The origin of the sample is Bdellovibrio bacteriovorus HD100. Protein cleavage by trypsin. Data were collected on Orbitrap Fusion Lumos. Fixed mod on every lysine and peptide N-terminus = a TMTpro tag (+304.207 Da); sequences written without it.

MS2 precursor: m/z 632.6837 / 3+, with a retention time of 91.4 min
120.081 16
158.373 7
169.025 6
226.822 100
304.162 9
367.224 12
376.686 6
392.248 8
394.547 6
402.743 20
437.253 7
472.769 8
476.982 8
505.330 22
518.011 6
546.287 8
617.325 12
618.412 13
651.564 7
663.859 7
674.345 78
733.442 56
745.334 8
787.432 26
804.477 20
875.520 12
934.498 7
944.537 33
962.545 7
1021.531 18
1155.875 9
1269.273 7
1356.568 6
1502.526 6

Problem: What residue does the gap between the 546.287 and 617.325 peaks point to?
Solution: Here the gap is 71.038, a match for alanine (A) with its residue mass of 71.037.

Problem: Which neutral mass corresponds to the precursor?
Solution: 1895.029 Da, from (m/z − 1.00728) × 3.

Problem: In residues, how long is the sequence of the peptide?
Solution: 15 residues.

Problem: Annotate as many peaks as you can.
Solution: 304.162 is y2 +ER, 546.287 is y4 +IE, 617.325 is y5 +A, 674.345 is y6 +G, 787.432 is y7 +I, 934.498 is y8 +F, 1021.531 is y9 +S, 392.248 is b1 +S, 505.330 is b2 +L, 618.412 is b3 +L, 733.442 is b4 +D, 804.477 is b5 +A, 875.520 is b6 +A, 962.545 is b7 +S, 944.537 is b7-H2O, 120.081 is imm F

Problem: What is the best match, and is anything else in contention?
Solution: SLLDAASFIGAIEER [0.99]

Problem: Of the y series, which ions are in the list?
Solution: y2, y4, y5, y6, y7, y8 and y9.

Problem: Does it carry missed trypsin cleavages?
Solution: Zero missed sites.

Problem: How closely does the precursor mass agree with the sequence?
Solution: Error in ppm: -1.7 (calculated m/z 632.6848).